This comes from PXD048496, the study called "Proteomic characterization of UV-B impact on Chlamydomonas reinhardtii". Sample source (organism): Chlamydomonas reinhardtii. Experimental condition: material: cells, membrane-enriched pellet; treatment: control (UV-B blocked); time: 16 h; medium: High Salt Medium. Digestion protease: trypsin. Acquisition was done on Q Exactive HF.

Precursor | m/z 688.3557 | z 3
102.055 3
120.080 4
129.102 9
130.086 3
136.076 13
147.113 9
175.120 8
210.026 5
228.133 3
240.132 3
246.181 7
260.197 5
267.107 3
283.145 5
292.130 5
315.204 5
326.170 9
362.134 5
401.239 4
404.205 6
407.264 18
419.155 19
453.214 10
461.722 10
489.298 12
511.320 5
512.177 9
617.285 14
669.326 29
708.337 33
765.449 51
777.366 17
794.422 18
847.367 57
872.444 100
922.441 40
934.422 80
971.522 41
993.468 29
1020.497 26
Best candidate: VATHNANVDAVVGYYKDVK
Assignment confidence: 0.99
Also possible: n/a
PTMs: none
Elemental formula: C92H143N25O29
Calculated monoisotopic mass: 2062.0484 Da
Share of listed intensity explained: 44%
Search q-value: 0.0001
Source protein: adenylate kinase (CHLRE_12g494850v5, A8JDN2)
Location: 198-216
Taxon: Chlamydomonas reinhardtii
Precursor neutral mass: 2062.045 Da
Fragment ions: 129.102 -> y1-18; 130.086 -> y1-17; 136.076 -> immonium Y; 147.113 -> y1; 246.181 -> y2; 404.205 -> b8^2+; 453.214 -> b9-17^2+; 461.722 -> b9^2+; 489.298 -> y4; 708.337 -> b7; 872.444 -> y7; 922.441 -> b9; 971.522 -> y8; 993.468 -> b10